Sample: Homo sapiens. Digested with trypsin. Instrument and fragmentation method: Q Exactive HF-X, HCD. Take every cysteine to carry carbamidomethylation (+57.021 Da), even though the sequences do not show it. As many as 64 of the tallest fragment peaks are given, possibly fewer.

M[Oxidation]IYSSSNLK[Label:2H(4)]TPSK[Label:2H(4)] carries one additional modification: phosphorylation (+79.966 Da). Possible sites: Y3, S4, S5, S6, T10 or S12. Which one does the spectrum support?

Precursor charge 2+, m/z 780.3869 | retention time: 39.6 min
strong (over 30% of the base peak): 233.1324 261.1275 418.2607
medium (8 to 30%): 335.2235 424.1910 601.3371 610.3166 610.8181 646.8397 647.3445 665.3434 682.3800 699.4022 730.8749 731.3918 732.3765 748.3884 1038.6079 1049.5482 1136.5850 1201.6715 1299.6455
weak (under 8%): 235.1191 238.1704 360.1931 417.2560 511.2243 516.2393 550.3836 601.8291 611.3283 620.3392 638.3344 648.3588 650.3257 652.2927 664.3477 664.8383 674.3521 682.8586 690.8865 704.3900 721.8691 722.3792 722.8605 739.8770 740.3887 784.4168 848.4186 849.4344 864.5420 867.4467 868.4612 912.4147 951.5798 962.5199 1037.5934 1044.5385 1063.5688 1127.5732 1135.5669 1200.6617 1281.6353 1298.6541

Modification at T10 explains y2+ at 238.1704 and y3+ at 335.2235; modification at S12 does not. The modification must be on T10, not on S6, to fit y5+ at 648.3588, b8+ at 912.4147 and b9+ at 1044.5385. A modification at T10 accounts for y5+ at 648.3588, b8+ at 912.4147 and y8+ at 962.5199, whereas one at S5 does not. M[Oxidation]IYSSSNLK[Label:2H(4)]T[Phospho]PSK[Label:2H(4)], modified at T10.

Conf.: high, 98%
Peak identities:
a2+: 233.1324
y2+: 238.1704
b2+: 261.1275
y3+: 335.2235
b3-CH4SO+: 360.1931
y4-H3PO4+: 418.2607
b3+: 424.1910
b4+: 511.2243
y4+: 516.2393
y5-H3PO4+: 550.3836
y11-H3PO4++: 601.3371
y5+: 648.3588
y11++: 650.3257
precursor-H3PO4++: 731.3918
precursor-CH4SO++: 748.3884
b8-CH4SO+: 848.4186
y8-H3PO4+: 864.5420
b8+: 912.4147
y9-H3PO4+: 951.5798
y8+: 962.5199
y10-H3PO4+: 1038.6079
b9+: 1044.5385
y9+: 1049.5482
b10-H3PO4+: 1127.5732
y10+: 1136.5850
y11-H3PO4+: 1201.6715
y11-H2O+: 1281.6353
y11+: 1299.6455